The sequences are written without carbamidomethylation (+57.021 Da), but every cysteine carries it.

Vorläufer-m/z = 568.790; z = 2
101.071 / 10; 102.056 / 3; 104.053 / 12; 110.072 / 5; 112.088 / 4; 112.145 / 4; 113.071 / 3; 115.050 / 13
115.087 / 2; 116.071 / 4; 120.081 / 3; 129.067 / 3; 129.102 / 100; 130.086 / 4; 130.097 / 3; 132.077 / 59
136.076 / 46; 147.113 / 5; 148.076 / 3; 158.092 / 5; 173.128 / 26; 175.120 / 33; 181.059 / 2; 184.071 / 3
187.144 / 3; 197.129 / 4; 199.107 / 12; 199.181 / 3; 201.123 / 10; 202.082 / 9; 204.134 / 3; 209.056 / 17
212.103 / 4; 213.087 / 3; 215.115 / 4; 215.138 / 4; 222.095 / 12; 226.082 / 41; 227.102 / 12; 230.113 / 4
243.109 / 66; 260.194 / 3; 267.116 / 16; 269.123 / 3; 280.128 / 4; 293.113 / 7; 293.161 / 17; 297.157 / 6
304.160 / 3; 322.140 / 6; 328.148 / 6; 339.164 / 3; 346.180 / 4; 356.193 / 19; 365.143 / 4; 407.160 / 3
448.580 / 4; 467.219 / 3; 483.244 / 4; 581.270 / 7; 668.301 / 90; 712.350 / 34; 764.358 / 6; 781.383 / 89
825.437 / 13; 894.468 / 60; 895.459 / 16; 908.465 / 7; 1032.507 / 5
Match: NQLISNYER (confidence 0.99)
PTMs: none
Calculated mass: 1135.5622 Da
Explained intensity: 54%
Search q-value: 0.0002
Measured neutral mass: 1135.565 Da
Order taken from the database: N1-Q2, N6-Y7
Ion assignments:
y1 175.12
y2 304.16
y4 581.27
y5 668.30
y6 781.38
y7 894.47
b2 243.11
b3 356.19
y1-NH3 158.09
y6-NH3 764.36
b2-NH3 226.08
b3-NH3 339.16
a2 215.12
internal-IS-CO 173.13
internal-SN-H2O 184.07
internal-IS 201.12
internal-SN 202.08
internal-YE 293.11
internal-SNY 365.14
immonium Q 101.07
immonium E 102.06
immonium R-NH3 112.09
immonium Y 136.08

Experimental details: The sample: organism: Treponema pedis; material: cell pellet. Protease: trypsin. Acquisition instrument: Q Exactive.